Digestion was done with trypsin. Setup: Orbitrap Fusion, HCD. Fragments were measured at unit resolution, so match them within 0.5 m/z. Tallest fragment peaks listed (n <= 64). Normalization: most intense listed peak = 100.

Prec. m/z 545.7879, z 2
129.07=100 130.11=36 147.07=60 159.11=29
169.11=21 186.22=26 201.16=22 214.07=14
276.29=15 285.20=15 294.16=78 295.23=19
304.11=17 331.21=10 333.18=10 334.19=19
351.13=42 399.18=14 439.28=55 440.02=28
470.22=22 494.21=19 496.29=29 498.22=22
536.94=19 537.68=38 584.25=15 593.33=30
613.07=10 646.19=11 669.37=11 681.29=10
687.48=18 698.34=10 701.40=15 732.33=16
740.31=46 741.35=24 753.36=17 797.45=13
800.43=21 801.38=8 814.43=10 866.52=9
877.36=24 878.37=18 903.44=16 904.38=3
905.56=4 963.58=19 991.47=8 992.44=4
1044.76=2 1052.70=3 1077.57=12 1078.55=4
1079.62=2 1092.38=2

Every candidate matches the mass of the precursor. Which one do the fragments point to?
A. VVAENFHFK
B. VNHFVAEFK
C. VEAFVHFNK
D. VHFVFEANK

Option B.

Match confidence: firm
Annotation:
147.07  y1
294.16  y2
494.21  y4
593.33  y5
740.31  y6
877.36  y7
439.28  y7²⁺
991.47  y8
496.29  y8²⁺
214.07  b2
351.13  b3
498.22  b4
797.45  b7
399.18  b7²⁺
129.07  y1-H2O
333.18  b3-H2O
334.19  b3-NH3
186.22  a2
470.22  a4
536.94  precursor-H2O²⁺
537.68  precursor-NH3²⁺
741.35  y6 M+1
992.44  y8 M+1